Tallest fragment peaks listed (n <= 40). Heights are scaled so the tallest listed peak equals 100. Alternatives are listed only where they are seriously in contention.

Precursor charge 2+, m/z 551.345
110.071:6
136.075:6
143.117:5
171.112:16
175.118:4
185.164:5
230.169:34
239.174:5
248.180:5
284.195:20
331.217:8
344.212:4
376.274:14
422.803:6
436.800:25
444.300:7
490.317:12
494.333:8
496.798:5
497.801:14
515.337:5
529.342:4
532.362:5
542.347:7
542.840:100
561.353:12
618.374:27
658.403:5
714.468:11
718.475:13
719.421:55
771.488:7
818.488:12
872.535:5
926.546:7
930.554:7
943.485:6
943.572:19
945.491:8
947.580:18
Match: VALVTGANK(+229.16) (0.99)
Mods: a TMT 6/10/11-plex tag on K9; Share of listed intensity explained: 38%; Backbone bonds with an ion: 7 of 8; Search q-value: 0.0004
Peak labels: {"a2+": 143.117, "b2+": 171.112, "cleaved tag": 230.169, "b3+": 284.195, "y1+": 376.274, "y2+": 490.317, "y3+": 561.353, "y4+": 618.374, "y5+": 719.421, "y6+": 818.488}

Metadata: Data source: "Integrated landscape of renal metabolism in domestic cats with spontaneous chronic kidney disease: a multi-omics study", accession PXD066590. Source species: Felis catus. Sample conditions: material: kidney cortex. Proteolysis was carried out with trypsin. Data were collected on Orbitrap Fusion Lumos.